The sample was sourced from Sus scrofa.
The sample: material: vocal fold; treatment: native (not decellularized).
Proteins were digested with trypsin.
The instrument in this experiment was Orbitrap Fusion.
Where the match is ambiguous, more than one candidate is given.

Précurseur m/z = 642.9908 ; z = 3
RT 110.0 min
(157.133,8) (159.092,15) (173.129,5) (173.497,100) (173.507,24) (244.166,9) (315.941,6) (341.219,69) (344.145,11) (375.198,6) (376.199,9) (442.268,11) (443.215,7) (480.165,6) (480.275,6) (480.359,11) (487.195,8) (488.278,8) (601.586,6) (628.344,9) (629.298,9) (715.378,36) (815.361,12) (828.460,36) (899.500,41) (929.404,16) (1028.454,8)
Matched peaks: [(159.09, "immonium W"), (244.17, "y2"), (341.22, "y3"), (344.15, "b3"), (442.27, "y4"), (443.22, "b4"), (487.20, "internal WGEN"), (628.34, "y5"), (629.30, "b5"), (715.38, "y6"), (815.36, "b7"), (828.46, "y7"), (899.50, "y8"), (929.40, "b8"), (1028.45, "b9")]
Candidates:
  IDDVWGENVALSWTPPK: 99%
Error: -0.9 ppm; Bonds covered: 12 of 16; Neutral mass: 1925.951 Da; Order taken from the database: I1-D3, G6-E7, P16-K17